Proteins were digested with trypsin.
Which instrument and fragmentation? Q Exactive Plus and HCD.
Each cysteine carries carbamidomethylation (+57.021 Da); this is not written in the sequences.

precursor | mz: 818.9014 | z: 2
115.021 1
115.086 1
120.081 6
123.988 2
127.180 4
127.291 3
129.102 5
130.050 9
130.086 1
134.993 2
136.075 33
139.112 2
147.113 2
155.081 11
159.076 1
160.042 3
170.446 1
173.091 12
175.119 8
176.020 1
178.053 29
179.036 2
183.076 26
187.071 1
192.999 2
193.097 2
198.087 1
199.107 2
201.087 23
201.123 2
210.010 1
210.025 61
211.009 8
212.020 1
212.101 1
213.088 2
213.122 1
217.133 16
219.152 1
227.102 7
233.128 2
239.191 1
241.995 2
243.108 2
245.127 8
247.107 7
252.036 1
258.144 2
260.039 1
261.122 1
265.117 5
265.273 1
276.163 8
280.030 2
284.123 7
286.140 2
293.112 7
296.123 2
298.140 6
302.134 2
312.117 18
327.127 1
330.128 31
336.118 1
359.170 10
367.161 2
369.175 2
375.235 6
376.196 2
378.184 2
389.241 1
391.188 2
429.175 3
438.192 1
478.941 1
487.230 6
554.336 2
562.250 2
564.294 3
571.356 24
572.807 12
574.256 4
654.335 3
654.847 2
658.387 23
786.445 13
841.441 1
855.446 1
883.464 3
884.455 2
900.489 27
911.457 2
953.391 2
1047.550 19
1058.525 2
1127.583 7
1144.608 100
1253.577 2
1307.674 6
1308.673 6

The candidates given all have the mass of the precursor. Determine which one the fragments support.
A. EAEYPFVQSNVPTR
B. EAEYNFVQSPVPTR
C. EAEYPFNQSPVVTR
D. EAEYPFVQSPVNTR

Answer: C
Count the b and y ions that match: 10 for A, 8 for B, 14 for C and 10 for D.

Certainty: near certain
Labelled peaks: 120.08 is imm. F; 136.08 is imm. Y; 173.09 is a2; 175.12 is y1; 183.08 is b2-H2O; 201.09 is b2; 201.12 is VT internal; 217.13 is PF-CO internal; 233.13 is YP-CO internal; 243.11 is NQ internal; 245.13 is PF internal; 261.12 is YP internal; 265.12 is EY-CO internal; 276.16 is y2; 293.11 is EY internal; 302.13 is a3; 312.12 is b3-H2O; 330.13 is b3; 359.17 is PFN internal; 375.24 is y3; 487.23 is PFNQ internal; 564.29 is y10-NH3 2+; 571.36 is y5; 572.81 is y10 2+; 654.34 is y11 2+; 658.39 is y6; 786.45 is y7; 883.46 is y8-NH3; 900.49 is y8; 1047.55 is y9; 1127.58 is y10-NH3; 1144.61 is y10; 1307.67 is y11; 1308.67 is y11 13C